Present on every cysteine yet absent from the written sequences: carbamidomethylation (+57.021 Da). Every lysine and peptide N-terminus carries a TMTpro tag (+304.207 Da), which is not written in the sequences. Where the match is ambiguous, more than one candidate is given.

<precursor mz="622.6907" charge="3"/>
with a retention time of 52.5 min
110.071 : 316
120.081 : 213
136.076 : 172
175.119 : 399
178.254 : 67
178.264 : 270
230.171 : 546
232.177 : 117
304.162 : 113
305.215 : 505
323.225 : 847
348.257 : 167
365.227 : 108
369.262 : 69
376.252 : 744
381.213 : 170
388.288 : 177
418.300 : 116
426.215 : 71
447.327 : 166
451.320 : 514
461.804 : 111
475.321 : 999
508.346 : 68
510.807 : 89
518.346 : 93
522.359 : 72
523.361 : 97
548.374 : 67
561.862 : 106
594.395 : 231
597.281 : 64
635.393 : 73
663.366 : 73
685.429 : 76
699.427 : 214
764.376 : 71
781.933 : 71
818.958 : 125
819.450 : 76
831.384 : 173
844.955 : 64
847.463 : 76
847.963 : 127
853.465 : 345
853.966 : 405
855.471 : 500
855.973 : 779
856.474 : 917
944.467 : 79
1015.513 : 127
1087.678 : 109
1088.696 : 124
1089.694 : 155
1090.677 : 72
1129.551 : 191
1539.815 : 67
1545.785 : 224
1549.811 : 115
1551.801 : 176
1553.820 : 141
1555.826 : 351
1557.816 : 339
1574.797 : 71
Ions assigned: y1 +R 175.119; y4 +QMY 597.281; y6 +SF 831.384; y7 +I 944.467; y8 +A 1015.513; y9 +N 1129.551; b1^2+ +K 369.262; b3^2+ +NA 461.804; b4^2+ +I 518.346; b5^2+ +S 561.862; b6^2+ +F 635.393; b7^2+ +Q 699.427; immonium F 120.081; immonium Y 136.076; intact tag 305.215
Shortlist:
- KNAISFQMYR: 0.90
Matched intensity: 18%
Bond coverage: 8 of 9
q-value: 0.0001
Measured neutral mass: 1865.050 Da
Residues whose order the peaks leave open: M8-Y9

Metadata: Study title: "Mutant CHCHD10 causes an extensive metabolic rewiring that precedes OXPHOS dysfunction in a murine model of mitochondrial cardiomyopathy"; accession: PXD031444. The origin of the sample is Mus musculus. Recorded for this sample: material: heart. The proteins had been digested by trypsin. Spectra from Orbitrap Fusion Lumos, fragmentation method HCD.